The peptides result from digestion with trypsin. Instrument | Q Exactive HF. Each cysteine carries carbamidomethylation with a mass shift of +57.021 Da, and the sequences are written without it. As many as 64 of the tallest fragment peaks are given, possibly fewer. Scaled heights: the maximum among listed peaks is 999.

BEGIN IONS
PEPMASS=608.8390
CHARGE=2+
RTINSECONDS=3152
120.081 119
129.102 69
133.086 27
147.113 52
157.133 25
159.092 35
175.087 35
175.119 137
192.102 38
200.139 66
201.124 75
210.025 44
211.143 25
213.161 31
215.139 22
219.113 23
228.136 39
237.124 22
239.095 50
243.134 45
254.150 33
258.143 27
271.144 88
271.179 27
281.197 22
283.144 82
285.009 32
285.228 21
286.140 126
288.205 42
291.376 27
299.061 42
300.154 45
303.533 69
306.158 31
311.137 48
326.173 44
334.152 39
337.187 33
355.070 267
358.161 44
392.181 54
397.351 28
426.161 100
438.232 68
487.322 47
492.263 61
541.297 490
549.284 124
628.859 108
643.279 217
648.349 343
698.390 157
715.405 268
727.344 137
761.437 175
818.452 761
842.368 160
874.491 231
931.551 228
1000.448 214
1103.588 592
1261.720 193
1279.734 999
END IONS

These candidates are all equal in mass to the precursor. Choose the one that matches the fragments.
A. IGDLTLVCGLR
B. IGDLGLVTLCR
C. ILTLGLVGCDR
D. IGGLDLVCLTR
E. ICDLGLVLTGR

Choose B, IGDLGLVTLCR. Totals of matched b and y ions: 6 for A, 8 for B, 2 for C, 6 for D and 2 for E.

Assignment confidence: 98%
Annotation: 175.119 (y1) | 258.143 (a3) | 286.140 (b3) | 438.232 (b5-H2O) | 549.284 (y4) | 648.349 (y5) | 761.437 (y6) | 818.452 (y7) | 931.551 (y8) | 1103.588 (y10)